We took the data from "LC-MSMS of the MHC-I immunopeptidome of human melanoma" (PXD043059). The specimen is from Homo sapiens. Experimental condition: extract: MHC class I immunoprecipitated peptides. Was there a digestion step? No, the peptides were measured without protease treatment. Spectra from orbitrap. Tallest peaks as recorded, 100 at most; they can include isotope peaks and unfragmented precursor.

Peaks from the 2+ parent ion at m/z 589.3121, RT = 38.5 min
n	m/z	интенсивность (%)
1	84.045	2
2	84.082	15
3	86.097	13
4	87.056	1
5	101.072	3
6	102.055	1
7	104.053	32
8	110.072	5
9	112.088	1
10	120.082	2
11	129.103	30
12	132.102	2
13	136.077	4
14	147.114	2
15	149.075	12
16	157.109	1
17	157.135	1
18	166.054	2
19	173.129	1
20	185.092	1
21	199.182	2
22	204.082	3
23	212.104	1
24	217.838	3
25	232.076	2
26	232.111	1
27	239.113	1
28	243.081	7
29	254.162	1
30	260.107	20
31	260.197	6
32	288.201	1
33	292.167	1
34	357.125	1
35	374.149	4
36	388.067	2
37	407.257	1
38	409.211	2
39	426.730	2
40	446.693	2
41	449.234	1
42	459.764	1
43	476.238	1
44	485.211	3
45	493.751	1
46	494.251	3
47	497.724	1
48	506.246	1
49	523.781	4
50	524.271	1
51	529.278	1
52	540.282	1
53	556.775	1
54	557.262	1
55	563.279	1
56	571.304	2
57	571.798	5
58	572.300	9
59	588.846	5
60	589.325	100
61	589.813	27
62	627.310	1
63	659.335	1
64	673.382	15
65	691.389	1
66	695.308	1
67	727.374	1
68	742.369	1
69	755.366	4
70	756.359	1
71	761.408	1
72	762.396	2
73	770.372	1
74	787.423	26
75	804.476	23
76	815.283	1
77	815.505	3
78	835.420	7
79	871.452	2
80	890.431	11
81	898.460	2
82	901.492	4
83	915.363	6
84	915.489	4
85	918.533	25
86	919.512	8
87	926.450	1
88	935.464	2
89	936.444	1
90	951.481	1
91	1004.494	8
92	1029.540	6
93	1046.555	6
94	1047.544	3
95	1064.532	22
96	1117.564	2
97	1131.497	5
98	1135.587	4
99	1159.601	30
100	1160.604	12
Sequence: MQNPRQYKI
Chance of being right: 0.99
Modifications: none | Formula: C51H84N16O14S | Monoisotopic mass: 1176.6074 Da | Precursor error: +1.9 ppm | Matched intensity: 31% | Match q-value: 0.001 | Precursor neutral mass: 1176.610 Da | Order taken from the database: M1-Q2, P4-R5
Annotated peaks: 84.045: Imm-Q-NH3 | 84.082: Imm-K-NH3 | 86.097: Imm-L/I | 87.056: Imm-N | 101.072: Imm-Q | 104.053: Imm-M | 112.088: Imm-R-NH3 | 132.102: y1 | 136.077: Imm-Y | 232.111: a2 | 243.081: b2-NH3 | 260.107: b2 | 260.197: y2 | 357.125: b3-NH3 | 374.149: b3 | 459.764: y7²⁺ | 627.310: b5 | 673.382: internal-PRQYK | 727.374: a6 | 755.366: b6 | 804.476: y6 | 901.492: y7-NH3 | 918.533: y7 | 1029.540: y8-NH3